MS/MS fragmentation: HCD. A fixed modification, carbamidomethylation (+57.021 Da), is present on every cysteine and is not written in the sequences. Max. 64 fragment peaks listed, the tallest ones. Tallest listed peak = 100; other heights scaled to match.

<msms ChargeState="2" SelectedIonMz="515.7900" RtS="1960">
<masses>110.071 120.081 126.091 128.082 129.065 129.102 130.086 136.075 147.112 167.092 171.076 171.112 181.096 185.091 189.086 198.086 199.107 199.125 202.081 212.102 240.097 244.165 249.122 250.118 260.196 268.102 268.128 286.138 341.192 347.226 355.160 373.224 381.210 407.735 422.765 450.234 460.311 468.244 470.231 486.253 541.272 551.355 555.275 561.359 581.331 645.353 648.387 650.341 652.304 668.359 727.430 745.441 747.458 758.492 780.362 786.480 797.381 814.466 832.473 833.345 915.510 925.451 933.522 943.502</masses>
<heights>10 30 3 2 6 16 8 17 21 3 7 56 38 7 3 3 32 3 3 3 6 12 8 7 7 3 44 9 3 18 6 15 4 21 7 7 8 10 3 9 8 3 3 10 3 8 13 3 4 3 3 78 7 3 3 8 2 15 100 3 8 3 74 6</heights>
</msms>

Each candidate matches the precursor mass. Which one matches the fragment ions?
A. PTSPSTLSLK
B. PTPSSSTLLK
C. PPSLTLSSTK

Candidate A: PTSPSTLSLK. Compare the matched b and y ions: 12 for A, 8 for B and 2 for C.

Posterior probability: 99%
Matched peaks:
mz,ion
129.102,y1-18
130.086,y1-17
147.112,y1
171.076,internal TS-18
171.112,a2
181.096,b2-18
185.091,internal SP
189.086,internal TS
199.107,b2
260.196,y2
268.128,b3-18
286.138,b3
347.226,y3
373.224,y7^2
407.735,y8-18^2
460.311,y4
486.253,internal PSTLS
561.359,y5
648.387,y6
727.430,y7-18
745.441,y7
814.466,y8-18
832.473,y8
915.510,y9-18
933.522,y9